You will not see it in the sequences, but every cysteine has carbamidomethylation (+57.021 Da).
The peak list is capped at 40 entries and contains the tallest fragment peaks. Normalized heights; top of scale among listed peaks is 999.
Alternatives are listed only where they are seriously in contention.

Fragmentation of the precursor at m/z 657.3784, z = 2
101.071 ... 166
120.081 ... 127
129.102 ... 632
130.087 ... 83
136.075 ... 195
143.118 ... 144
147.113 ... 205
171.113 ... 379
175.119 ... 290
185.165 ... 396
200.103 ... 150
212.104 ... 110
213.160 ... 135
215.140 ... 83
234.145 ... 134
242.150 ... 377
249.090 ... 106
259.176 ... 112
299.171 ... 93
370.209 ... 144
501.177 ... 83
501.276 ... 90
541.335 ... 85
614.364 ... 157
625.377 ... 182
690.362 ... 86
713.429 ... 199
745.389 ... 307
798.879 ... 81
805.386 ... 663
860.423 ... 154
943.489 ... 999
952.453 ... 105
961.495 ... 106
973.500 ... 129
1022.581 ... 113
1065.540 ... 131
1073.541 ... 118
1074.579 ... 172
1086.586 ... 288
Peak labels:
147.113 → y1 +K
234.145 → y2 +S
541.335 → y5 +PPI
745.389 → y7 +M(ox)G
860.423 → y8 +D
973.500 → y9 +L
1086.586 → y10 +L
129.102 → y1-18
130.087 → y1-17
1022.581 → y10-64
625.377 → parent-64(2+)
Plausible peptides: {"KVLLDM(ox)GPPISK": "confident"}
Mods: oxidation on M6; Elemental formula: C59H104N14O17S; Theoretical neutral mass: 1312.7425 Da; Bond coverage: 7 of 11; Observed mass: 1312.742 Da; Order not shown by the fragments: K1-V2, M6-G7, P8-I10

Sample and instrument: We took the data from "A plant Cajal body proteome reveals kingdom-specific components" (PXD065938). Material from Nicotiana benthamiana was analysed. The proteins were cleaved with trypsin. The software merged each recognised isotope cluster into one peak at charge 1.